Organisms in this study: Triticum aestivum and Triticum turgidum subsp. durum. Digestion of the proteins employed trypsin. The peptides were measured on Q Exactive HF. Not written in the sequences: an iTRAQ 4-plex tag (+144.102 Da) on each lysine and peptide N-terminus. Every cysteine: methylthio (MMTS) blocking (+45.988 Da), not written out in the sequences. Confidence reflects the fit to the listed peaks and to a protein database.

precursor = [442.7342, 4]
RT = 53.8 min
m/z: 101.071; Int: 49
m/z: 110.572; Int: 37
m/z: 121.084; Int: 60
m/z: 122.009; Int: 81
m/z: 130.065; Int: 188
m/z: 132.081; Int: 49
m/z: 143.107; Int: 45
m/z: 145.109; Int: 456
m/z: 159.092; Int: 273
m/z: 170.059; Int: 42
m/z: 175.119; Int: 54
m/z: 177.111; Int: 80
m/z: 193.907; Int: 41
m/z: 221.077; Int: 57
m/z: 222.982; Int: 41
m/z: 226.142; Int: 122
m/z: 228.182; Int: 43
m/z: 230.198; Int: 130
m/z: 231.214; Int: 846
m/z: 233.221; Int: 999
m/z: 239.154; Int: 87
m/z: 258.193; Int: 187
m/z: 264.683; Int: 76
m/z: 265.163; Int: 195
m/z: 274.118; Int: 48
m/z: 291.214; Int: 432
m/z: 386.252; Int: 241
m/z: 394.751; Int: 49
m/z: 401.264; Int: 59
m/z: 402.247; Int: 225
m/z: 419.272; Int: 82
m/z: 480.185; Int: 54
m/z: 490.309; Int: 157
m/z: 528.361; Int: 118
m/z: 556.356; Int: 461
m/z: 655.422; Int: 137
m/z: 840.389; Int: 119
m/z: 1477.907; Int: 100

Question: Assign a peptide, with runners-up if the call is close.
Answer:
  LQGIVSWGSGCAQK | near certain

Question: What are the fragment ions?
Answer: 291.21: y1 +K, 419.27: y2 +Q, 490.31: y3 +A, 258.19: b1 +L, 386.25: b2 +Q, 556.36: b4 +GI, 655.42: b5 +V, 401.26: y2-H2O, 402.25: y2-NH3, 230.20: a1, 528.36: a4, 101.07: imm. Q, 159.09: imm. W, 145.11: whole tag

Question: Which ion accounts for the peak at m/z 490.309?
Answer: m/z 490.309 corresponds to y3, i.e. the last 3 residues (AQK), charge 1+.

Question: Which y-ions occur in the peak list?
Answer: y1, y2 and y3.